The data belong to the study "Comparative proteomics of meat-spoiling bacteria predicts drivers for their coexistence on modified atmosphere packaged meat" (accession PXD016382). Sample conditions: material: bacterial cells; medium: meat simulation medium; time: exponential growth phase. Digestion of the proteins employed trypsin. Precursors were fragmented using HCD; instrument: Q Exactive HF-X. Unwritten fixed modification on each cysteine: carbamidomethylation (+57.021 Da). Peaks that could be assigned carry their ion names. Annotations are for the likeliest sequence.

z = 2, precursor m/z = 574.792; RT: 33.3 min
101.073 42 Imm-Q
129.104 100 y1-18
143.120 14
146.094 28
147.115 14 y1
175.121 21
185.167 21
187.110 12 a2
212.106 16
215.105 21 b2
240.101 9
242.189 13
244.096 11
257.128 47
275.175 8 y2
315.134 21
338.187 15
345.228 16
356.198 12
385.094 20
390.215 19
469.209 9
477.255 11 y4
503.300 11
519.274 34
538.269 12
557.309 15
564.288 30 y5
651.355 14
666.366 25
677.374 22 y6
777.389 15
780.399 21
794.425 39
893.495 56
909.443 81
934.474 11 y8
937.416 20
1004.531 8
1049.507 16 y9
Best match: VDEQLSAMQK (very strong, 99%)
Chemical formula: C47H81N13O18S | Theoretical neutral mass: 1147.5543 Da | Bonds covered: 7 of 9 | Observed mass: 1147.569 Da